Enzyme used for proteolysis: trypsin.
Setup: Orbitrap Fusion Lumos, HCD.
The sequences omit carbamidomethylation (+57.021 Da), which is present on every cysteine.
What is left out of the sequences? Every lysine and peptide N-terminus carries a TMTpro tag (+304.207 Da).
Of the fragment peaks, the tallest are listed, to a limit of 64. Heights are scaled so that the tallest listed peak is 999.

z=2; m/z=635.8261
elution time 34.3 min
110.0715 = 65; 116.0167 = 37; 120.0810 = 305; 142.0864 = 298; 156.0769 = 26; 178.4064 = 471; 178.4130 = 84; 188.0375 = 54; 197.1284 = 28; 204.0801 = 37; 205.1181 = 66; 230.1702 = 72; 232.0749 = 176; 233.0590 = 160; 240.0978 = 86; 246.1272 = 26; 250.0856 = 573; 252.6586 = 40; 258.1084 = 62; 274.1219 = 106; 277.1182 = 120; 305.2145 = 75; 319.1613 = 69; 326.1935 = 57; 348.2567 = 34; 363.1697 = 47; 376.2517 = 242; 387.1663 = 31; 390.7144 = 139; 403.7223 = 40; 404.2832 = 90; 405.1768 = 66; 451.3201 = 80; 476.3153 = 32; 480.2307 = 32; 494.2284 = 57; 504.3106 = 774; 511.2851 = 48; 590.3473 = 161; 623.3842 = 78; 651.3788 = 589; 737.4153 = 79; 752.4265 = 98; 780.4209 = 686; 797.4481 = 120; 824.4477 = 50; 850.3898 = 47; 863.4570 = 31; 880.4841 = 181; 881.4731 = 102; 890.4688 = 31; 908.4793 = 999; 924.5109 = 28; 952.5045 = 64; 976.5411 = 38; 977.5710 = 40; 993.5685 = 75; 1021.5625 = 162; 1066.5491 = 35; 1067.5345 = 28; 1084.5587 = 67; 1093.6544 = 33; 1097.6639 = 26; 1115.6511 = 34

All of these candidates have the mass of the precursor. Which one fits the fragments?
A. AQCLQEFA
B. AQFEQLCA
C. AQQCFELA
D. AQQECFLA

Choice B (AQFEQLCA). b and y ions matched: 3 for A, 8 for B, 2 for C and 2 for D.

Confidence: confident, 99%
Peak labels: y2 250.0856; y3 363.1697; b1 376.2517; b2 504.3106; b3 651.3788; b4 780.4209; b5 908.4793; b6 1021.5625; y2-H2O 232.0749; b5-H2O 890.4688; a1 348.2567; a2 476.3153; a3 623.3842; a4 752.4265; a5 880.4841; a6 993.5685; int. EQ-H2O 240.0978; int. LC-CO 246.1272; int. EQ 258.1084; int. LC 274.1219; int. FE 277.1182; int. QFE-H2O 387.1663; int. QFE 405.1768; Imm-F 120.0810; whole tag 305.2145